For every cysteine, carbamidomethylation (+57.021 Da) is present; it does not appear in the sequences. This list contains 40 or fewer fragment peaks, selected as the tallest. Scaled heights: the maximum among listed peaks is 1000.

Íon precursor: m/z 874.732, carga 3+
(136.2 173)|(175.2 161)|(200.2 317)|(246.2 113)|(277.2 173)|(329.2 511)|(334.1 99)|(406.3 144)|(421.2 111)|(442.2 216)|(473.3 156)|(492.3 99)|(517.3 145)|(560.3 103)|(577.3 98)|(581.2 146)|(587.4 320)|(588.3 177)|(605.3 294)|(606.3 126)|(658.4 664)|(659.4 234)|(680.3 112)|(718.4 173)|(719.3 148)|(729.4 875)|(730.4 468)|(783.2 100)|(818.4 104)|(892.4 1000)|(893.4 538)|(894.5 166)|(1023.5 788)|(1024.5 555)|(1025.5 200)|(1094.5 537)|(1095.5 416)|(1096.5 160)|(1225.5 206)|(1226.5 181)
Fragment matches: 175.2: y1 +R; 246.2: y2 +A; 473.3: y4 +NI; 587.4: y5 +N; 658.4: y6 +A; 729.4: y7 +A; 892.4: y8 +Y; 1023.5: y9 +M; 1094.5: y10 +A; 1225.5: y11 +M; 200.2: b2 +AQ; 329.2: b3 +E; 442.2: b4 +I; 605.3: b5 +Y; 718.4: b6 +I; 577.3: a5; 136.2: imm(Y); 606.3: b5 M+1; 659.4: y6 M+1; 730.4: y7 M+1; 893.4: y8 M+1; 1024.5: y9 M+1; 1095.5: y10 M+1; 1226.5: y11 M+1
Peptide call: AQEIYIVCSGEM(+15.99)MAMYAANNIAR - 85% or AQEIYIVCSGEMM(+15.99)AMYAANNIAR - 10%
Same sequence; the site is what is uncertain.
Modified residues: oxidation on M12
Molecular formula: C110H176N30O36S4
Calculated monoisotopic mass: 2621.1746 Da
Species: Trichodesmium erythraeum
Residues the ladder does not order: A1-Q2, V7-M12, N20-I21

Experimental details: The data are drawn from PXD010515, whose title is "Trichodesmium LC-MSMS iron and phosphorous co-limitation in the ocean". This sample is of Trichodesmium erythraeum IMS101 origin. Sample conditions: strain: IMS101. The peptides result from digestion with trypsin. The peptides were measured on Orbitrap Fusion. Fragment m/z values are accurate only to about 0.5.